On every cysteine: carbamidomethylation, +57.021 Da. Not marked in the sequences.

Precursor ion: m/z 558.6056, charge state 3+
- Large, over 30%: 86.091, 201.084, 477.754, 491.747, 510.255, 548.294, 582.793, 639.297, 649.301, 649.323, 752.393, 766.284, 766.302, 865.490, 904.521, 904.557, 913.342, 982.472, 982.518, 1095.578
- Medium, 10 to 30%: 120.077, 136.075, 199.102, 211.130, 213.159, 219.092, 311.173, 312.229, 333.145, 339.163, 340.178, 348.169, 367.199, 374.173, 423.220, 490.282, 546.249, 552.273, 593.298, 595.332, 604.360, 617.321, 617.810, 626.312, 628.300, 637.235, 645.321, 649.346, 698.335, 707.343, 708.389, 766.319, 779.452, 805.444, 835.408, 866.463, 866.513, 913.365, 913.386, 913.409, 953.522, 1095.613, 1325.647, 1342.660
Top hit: AALQEGHQFLCSIEA (confidence 90%)
Elemental formula: C72H112N20O24S
Theoretical neutral mass: 1672.7879 Da
Intensity explained: 15%
Backbone bonds with an ion: 5 of 14
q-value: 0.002
Measured neutral mass: 1672.795 Da
Assigned peaks: 201.084: y2-H2O; 367.199: b4-NH3; 491.747: b9++; 552.273: b6-H2O; 628.300: b11++; 707.343: b7; 835.408: b8; 982.472: b9; 1095.578: b10

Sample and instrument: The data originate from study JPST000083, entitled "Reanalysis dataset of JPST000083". The sample originates from Homo sapiens. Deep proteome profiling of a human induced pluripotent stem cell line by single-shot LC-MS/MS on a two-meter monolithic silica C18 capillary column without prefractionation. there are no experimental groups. Sample details: strain: 414C2 induced pluripotent stem cell line; material: cells. Enzyme used for proteolysis: trypsin. Acquisition was done on TripleTOF 5600.